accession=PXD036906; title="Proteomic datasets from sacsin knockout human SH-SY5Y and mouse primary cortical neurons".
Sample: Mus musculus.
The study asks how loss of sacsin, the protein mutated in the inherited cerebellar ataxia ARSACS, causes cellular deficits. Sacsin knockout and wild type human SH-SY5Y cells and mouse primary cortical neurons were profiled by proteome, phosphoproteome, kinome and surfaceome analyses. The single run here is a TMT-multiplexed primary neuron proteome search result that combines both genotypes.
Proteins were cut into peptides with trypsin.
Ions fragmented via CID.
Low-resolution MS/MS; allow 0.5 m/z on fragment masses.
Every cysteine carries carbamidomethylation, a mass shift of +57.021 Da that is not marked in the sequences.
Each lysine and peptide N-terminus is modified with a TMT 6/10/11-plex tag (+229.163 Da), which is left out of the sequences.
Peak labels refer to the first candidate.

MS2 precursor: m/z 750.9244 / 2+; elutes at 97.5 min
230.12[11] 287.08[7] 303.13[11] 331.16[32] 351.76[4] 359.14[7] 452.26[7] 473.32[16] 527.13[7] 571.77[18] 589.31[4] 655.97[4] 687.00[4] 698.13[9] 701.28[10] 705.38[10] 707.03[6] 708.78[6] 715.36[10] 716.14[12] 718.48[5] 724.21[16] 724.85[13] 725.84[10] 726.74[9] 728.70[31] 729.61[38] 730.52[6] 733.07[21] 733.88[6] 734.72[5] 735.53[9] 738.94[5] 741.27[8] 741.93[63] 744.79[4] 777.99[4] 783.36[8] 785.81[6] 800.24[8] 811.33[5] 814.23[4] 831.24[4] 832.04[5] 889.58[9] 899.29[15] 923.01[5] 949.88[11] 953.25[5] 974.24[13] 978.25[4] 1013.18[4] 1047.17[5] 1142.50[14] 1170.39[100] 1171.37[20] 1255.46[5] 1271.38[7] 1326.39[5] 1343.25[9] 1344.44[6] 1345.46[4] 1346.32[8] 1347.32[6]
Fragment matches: y3+ at 359.14; y6+ at 701.28; y7+ at 814.23; y8+ at 974.24; y10+ at 1170.39; b1+ at 331.16; b3+ at 527.13; b5+ at 800.24; b6+ at 899.29; b8+ at 1142.50; b9+ at 1255.46; b10+ at 1326.39; a1+ at 303.13; precursor-H2O++ at 741.93; y10+ isotope at 1171.37
Rank 1: TPVCLVNELAR - 99%
Chemical formula: C62[13C]4H114N17[15N]O19S
Calculated monoisotopic mass: 1499.8333 Da
Share of listed intensity explained: 42%
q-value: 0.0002
Protein: Double-stranded RNA-binding protein Staufen homolog 2 (Stau2, Q8CJ67)
Position in protein: 8-18
Organism: Mus musculus
Order not shown by the fragments: P2-V3, N7-E8